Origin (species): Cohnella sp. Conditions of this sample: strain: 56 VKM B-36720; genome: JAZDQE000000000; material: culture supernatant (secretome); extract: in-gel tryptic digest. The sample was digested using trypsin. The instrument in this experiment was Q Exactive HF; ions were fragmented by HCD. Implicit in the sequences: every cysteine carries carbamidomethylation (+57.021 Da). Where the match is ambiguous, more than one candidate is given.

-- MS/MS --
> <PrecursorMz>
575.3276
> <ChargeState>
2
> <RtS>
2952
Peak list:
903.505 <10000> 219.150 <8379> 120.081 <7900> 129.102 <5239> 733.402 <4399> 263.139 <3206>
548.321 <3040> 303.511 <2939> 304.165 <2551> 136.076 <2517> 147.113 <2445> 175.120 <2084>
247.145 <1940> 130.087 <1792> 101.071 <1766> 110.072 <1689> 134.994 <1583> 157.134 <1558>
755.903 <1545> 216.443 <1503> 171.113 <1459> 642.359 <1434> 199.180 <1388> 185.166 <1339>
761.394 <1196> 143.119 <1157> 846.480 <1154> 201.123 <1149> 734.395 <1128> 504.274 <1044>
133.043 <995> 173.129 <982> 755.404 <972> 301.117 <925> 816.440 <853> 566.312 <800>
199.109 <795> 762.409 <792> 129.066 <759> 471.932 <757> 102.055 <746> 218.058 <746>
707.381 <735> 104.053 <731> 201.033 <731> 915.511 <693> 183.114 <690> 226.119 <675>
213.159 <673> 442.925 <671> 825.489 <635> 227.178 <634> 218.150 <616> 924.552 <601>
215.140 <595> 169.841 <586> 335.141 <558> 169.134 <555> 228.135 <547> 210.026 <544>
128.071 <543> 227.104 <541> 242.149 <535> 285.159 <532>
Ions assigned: {"101.071": "immonium Q", "120.081": "immonium F", "136.076": "immonium Y", "143.119": "int. GL-CO", "171.113": "int. GL", "175.120": "y1", "219.150": "a2", "226.119": "int. QP", "228.135": "int. GLG", "247.145": "b2", "304.165": "b3", "548.321": "y4", "566.312": "precursor-H2O++", "733.402": "y6", "846.480": "y7", "903.505": "y8"}
Leading candidate: FVGLGQPIYR - 0.95
Theoretical neutral mass: 1148.6342 Da
Residues the ladder does not order: F1-V2, G5-Q6, P7-Y9